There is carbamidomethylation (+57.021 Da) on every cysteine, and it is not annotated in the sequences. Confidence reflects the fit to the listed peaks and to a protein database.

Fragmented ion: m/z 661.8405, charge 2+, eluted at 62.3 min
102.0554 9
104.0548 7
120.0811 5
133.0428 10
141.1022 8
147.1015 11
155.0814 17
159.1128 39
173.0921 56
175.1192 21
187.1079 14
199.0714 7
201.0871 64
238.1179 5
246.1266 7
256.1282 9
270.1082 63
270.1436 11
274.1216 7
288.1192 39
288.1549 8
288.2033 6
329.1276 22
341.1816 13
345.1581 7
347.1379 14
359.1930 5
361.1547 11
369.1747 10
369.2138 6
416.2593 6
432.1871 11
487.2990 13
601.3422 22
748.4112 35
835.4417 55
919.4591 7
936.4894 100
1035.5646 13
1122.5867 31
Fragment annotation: 175.1192 -> y1; 288.2033 -> y2; 416.2593 -> y3; 487.2990 -> y4; 601.3422 -> y5; 748.4112 -> y6; 835.4417 -> y7; 936.4894 -> y8; 1035.5646 -> y9; 1122.5867 -> y10; 201.0871 -> b2; 288.1192 -> b3; 919.4591 -> y8-NH3; 270.1082 -> b3-H2O; 369.1747 -> b4-H2O; 173.0921 -> a2; 159.1128 -> int. SV-CO; 187.1079 -> int. SV; 270.1436 -> int. SVT-H2O; 288.1549 -> int. SVT; 102.0554 -> E immonium; 120.0811 -> F immonium
Potential peptides: {"AESVTSFNAQLR": "near certain, 99%"}
Modifications: none
Molecular formula: C56H91N17O20
Mass error: +2.9 ppm
Explained intensity: 78%
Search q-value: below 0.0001
Protein match: Uncharacterized protein (CHLRE_10g458600v5, A0A2K3DBQ1)
Organism: Chlamydomonas reinhardtii

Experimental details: Sample species: Chlamydomonas reinhardtii. The sample: strain: 21gr (CC-1690, mt+); genotype: wild type; material: cilia. The digesting enzyme was trypsin. Setup: Q Exactive HF, HCD.